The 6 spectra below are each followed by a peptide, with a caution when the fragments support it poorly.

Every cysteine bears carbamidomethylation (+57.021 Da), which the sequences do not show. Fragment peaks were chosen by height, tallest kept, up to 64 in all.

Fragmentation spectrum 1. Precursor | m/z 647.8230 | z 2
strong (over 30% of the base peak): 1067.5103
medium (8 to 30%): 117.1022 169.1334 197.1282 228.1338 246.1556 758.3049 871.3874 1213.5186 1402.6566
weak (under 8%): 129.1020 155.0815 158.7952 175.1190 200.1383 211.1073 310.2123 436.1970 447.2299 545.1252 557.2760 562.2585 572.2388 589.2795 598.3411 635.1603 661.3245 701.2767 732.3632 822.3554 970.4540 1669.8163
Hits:
1. VQPVIGEN(-17.03)GGDAR (0.70)
Labelled peaks: y1 = 175.12 | y2 = 246.16 | y6 = 572.24 | y7 = 701.28 | y8 = 758.30 | y9 = 871.39 | y9++ = 436.20 | y10 = 970.45 | y11 = 1067.51 | b2 = 228.13 | y12-H2O++ = 589.28 | b2-NH3 = 211.11 | a2 = 200.14 | internal PV-CO = 169.13 | internal PV = 197.13 | internal PVI = 310.21

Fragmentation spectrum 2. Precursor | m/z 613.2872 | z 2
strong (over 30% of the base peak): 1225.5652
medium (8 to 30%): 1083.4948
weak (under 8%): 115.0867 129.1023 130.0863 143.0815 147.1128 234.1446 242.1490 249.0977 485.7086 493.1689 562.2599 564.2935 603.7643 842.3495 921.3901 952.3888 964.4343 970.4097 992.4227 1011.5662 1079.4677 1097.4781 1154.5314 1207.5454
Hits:
1. AALQEEEQASK, carrying a sodium ion in place of a proton (+21.982 Da) at an undetermined site (0.90)
Labelled peaks: y1 = 147.11 | y2 = 234.14 | y7 = 842.35 | y8 = 970.41 | y8++ = 485.71 | y9 = 1083.49 | y10 = 1154.53 | b2 = 143.08 | b8 = 921.39 | b9 = 992.42 | b10 = 1079.47 | y1-H2O = 129.10 | y1-NH3 = 130.09 | a2 = 115.09 | a9 = 964.43 | prec = 1225.57

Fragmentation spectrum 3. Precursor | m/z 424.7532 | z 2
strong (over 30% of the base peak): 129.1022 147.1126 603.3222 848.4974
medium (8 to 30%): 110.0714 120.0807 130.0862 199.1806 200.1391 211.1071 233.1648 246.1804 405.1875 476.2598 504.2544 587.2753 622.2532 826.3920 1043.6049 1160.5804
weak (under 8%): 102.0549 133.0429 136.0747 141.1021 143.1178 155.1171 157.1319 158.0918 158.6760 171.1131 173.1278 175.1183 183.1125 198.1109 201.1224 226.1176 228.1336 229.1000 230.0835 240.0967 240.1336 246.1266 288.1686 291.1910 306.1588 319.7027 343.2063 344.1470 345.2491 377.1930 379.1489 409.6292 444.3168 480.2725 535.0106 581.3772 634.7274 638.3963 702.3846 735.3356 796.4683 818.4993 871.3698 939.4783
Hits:
1. LN(-17.03)GHVVVK (0.75)
Labelled peaks: y1 = 147.11 | y2 = 246.18 | y3 = 345.25 | y4 = 444.32 | y5 = 581.38 | y5++ = 291.19 | y6 = 638.40 | y6++ = 319.70 | b2 = 211.11 | b4 = 405.19 | b5 = 504.25 | b6 = 603.32 | b7 = 702.38 | y1-H2O = 129.10 | y1-NH3 = 130.09 | a2 = 183.11 | a3 = 240.13 | a4 = 377.19 | a5 = 476.26 | prec = 848.50 | imm. H = 110.07

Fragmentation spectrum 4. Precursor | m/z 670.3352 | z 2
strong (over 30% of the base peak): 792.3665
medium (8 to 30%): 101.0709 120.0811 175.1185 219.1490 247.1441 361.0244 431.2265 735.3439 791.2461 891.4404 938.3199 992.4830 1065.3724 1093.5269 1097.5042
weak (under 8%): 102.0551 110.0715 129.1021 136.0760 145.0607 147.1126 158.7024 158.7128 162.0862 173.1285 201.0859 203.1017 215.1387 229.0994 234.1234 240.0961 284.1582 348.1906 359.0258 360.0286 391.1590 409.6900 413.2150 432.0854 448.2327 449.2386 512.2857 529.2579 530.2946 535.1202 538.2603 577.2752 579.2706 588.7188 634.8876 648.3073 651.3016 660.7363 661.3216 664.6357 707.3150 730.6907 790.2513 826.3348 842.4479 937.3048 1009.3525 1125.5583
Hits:
1. VFTTNN(+0.98)GRHHR (0.75)
2. VFTTN(+0.98)NGRHHR (0.20)
These differ only in where the modification sits.
Labelled peaks (first sequence): y1 = 175.12 | y8 = 992.48 | y9 = 1093.53 | b2 = 247.14 | b3 = 348.19 | b4 = 449.24 | b7 = 735.34 | b8 = 891.44 | y9-H2O++ = 538.26 | b4-H2O = 431.23 | a2 = 219.15 | prec-H2O++ = 661.32 | imm. H = 110.07 | imm. F = 120.08

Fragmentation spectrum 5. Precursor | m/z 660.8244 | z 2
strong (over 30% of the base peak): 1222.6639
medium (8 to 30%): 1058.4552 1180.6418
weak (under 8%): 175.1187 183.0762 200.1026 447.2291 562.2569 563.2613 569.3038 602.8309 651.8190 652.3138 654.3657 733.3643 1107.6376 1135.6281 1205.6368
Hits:
1. DTLRT(+79.97)PPRER (0.75)
2. DT(+79.97)LRTPPRER (0.10)
These differ only in where the modification sits.
Labelled peaks (first sequence): y1 = 175.12 | y5 = 654.37 | y9 = 1205.64 | y9-H3PO4 = 1107.64 | b5-H3PO4 = 569.30 | prec-H2O++ = 651.82 | prec-NH3++ = 652.31

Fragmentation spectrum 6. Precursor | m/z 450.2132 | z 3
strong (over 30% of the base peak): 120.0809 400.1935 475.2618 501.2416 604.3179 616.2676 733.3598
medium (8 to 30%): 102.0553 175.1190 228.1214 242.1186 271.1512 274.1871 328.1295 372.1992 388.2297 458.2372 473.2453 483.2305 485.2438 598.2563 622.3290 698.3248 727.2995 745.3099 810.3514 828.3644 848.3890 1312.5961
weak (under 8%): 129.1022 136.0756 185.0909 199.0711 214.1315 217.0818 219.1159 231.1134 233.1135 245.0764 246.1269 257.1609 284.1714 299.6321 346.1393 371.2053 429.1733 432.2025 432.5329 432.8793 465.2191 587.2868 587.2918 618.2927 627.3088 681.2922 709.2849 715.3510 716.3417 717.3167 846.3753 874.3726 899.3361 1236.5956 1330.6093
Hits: unidentified

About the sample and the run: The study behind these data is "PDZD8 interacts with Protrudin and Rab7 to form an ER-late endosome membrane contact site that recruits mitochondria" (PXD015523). This one is from Homo sapiens. Digestion: trypsin. Data acquired on Q Exactive Plus. Fragment peaks have been charge-reduced to 1+ wherever their charge could be determined.